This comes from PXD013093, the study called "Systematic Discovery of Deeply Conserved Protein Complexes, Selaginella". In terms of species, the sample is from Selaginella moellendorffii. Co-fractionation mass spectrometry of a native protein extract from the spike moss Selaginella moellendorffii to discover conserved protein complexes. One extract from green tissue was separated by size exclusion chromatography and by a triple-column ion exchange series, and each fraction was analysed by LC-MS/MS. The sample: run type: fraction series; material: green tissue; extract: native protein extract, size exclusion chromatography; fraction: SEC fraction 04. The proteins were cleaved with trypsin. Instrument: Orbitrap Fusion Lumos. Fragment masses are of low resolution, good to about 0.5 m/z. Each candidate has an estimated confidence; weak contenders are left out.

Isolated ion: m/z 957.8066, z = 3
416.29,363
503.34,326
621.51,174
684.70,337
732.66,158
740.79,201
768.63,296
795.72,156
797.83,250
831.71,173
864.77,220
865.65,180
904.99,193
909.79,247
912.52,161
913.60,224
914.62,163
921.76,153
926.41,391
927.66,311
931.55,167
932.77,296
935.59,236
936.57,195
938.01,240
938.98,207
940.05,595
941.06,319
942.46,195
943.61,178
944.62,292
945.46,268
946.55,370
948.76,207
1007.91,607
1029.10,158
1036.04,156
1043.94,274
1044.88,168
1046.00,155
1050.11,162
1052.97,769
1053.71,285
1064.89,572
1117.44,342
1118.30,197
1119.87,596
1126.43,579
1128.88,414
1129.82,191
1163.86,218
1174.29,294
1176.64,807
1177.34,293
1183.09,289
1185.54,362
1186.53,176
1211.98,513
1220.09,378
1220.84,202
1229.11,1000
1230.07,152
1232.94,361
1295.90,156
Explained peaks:
| m/z | ion |
|---|---|
| 416.29 | y(4) |
| 503.34 | y(5) |
| 621.51 | b(6) |
| 768.63 | b(7) |
| 795.72 | y(15)^2 |
| 831.71 | y(8) |
| 932.77 | y(9) |
| 1052.97 | y(21)^2 |
| 1119.87 | b(22)-18^2 |
| 1126.43 | y(22)^2 |
| 1128.88 | b(22)^2 |
| 1185.54 | b(23)^2 |
ID: TATSFIFPTTGTGAWESALTNTLSPGDK, high, 90%
Mods: none | Backbone bonds with an ion: 8 of 27 | Order not shown by the fragments: T1-I6, P8-G13, A14-L19, N21-T22, P25-K28